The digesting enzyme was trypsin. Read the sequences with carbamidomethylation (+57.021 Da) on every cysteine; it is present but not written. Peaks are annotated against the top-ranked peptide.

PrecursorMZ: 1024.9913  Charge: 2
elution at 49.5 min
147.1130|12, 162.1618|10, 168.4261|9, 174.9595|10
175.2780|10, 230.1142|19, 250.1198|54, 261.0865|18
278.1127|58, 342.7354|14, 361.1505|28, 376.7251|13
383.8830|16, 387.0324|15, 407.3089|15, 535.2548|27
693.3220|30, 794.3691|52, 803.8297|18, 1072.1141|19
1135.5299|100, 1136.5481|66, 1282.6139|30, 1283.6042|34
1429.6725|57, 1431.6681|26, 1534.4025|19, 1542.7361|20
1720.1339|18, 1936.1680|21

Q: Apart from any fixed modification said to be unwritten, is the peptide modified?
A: None.

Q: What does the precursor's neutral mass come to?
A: The expression (m/z − 1.00728) × 2 evaluates to 2047.968 Da.

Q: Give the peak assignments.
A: y1 at 147.1130; y4 at 535.2548; y6 at 693.3220; y7 at 794.3691; y11 at 1135.5299; y12 at 1282.6139; y13 at 1429.6725; y14 at 1542.7361; b2 at 278.1127; b2-17 at 261.0865; b3-18 at 361.1505; a2 at 250.1198; internal TQ at 230.1142; y11 M+1 at 1136.5481; y12 M+1 at 1283.6042

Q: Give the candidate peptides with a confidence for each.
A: NYTQLFFGGNITSADCLK, 99%

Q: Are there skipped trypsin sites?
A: None were missed.

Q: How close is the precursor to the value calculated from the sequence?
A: Referenced to the computed m/z of 1024.9909, the error is +0.4 ppm.

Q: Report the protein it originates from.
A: Cag pathogenicity island protein virB11 (virB11, A0A2Z5W9D4, Helicobacter pylori), residues 217 to 234; number of other genes with the same peptide: 8.

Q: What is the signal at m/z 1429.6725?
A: Ion: y13. m/z: 1429.6725. Corresponds to the last 13 residues (FFGGNITSADCLK), charge 1+.